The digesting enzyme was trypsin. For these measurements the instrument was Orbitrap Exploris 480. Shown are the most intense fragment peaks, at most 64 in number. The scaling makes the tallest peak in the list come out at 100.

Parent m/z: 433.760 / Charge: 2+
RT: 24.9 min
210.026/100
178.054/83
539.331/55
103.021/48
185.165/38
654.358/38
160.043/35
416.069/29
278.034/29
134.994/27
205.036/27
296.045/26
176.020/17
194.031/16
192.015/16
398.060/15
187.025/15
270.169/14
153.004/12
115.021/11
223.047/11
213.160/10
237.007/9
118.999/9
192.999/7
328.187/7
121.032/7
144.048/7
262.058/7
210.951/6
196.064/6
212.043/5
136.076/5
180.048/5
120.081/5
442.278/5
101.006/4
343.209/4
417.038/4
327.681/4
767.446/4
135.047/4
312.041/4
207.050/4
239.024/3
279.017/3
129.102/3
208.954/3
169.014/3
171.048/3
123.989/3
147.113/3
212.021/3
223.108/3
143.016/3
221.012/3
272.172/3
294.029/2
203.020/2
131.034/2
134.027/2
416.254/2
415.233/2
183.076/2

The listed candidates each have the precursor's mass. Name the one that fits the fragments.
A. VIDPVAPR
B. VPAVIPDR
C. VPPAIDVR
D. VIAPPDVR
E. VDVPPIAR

The peptide is VIDPVAPR (A). In terms of matched b and y ions, the counts are 10 for A, 1 for B, 1 for C, 4 for D and 1 for E.

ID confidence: near certain, 99%
Marked peaks:
  272.172 y2
  343.209 y3
  442.278 y4
  539.331 y5
  270.169 y5^2
  654.358 y6
  327.681 y6^2
  767.446 y7
  213.160 b2
  328.187 b3
  185.165 a2